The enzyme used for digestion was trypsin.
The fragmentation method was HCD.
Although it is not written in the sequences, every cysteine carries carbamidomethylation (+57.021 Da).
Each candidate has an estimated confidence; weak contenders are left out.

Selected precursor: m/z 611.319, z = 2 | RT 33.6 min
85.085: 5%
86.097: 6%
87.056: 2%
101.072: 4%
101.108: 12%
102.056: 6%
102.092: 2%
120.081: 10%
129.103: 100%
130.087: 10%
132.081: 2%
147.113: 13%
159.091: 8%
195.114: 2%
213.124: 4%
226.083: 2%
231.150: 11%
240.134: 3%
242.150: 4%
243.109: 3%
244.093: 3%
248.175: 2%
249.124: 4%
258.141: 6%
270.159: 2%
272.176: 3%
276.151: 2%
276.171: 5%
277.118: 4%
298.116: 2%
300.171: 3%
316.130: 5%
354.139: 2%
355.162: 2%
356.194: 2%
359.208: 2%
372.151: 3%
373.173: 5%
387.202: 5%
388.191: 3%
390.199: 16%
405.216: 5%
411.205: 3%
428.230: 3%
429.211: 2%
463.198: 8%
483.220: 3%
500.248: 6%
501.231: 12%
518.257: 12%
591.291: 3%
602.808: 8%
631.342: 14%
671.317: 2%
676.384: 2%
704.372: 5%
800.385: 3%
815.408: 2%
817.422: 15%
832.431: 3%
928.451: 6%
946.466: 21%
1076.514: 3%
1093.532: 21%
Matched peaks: 147.113 [y1]; 390.199 [y3]; 518.257 [y4]; 631.342 [y5]; 817.422 [y6]; 1093.532 [y8]; 276.171 [b2]; 405.216 [b3]; 591.291 [b4]; 704.372 [b5]; 832.431 [b6]; 129.103 [y1-H2O]; 130.087 [y1-NH3]; 373.173 [y3-NH3]; 500.248 [y4-H2O]; 501.231 [y4-NH3]; 1076.514 [y8-NH3]; 387.202 [b3-H2O]; 388.191 [b3-NH3]; 815.408 [b6-NH3]; 101.108 [a1]; 248.175 [a2]; 676.384 [a5]; 602.808 [parent-NH3++]; 226.083 [internal-NE-H2O]; 242.150 [internal-LQ]; 243.109 [internal-QN]; 244.093 [internal-NE]; 249.124 [internal-FE-CO]; 272.176 [internal-WL-CO]; 277.118 [internal-FE]; 298.116 [internal-EW-H2O]; 300.171 [internal-WL]; 316.130 [internal-EW]; 354.139 [internal-QNE-H2O]; 356.194 [internal-LQN]; 372.151 [internal-QNE]; 411.205 [internal-EWL-H2O]; 428.230 [internal-WLQ]; 429.211 [internal-EWL]; 463.198 [internal-FEW]; 86.097 [L/I immonium]; 87.056 [N immonium]; 101.072 [Q immonium]; 102.056 [E immonium]; 120.081 [F immonium]; 159.091 [W immonium]
Best match: KFEWLQNEK - 0.99
Elemental formula: C57H84N14O16; Calculated monoisotopic mass: 1220.6190 Da; Bond coverage: 7 of 8; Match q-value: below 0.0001